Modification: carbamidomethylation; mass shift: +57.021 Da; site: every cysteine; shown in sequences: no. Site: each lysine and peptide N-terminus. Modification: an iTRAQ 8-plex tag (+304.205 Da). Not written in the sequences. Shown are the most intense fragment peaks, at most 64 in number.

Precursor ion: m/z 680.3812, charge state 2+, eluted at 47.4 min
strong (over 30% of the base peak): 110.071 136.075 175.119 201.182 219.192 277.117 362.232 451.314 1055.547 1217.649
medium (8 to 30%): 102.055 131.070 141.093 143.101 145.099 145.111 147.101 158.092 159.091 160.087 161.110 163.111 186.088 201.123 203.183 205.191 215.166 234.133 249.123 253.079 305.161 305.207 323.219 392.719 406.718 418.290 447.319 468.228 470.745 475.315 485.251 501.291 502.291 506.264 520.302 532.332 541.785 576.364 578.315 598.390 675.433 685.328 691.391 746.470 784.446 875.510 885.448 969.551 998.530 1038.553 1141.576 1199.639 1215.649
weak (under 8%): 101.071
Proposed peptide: GLTVAEYFR
Certainty: 0.99
PTMs: only the fixed ones; Molecular formula: C56[13C]7H98N15[15N]O17; Calculated monoisotopic mass: 1358.7501 Da; Explained intensity: 26%; Bonds covered: 7 of 8; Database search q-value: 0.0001; Neutral mass: 1358.748 Da; Termini: one end was not made by the enzyme
Peak annotations: 175.119 [y1], 485.251 [y3], 685.328 [y5], 885.448 [y7], 998.530 [y8], 362.232 [b1], 475.315 [b2], 576.364 [b3], 675.433 [b4], 746.470 [b5], 875.510 [b6], 158.092 [y1-NH3], 305.161 [y2-NH3], 468.228 [y3-NH3], 447.319 [a2], 102.055 [E immonium], 136.075 [Y immonium]

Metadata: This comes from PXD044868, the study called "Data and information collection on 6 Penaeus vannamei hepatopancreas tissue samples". This sample is of Penaeus vannamei origin. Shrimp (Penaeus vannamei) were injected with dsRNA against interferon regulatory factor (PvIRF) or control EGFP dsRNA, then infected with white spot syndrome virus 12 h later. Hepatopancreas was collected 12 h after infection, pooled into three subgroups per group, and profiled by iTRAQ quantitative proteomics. The sample: material: hepatopancreas; treatment: white spot syndrome virus infection; time: 12 h post infection. The peptides come from proteins digested with trypsin. The instrument used was Q Exactive HF.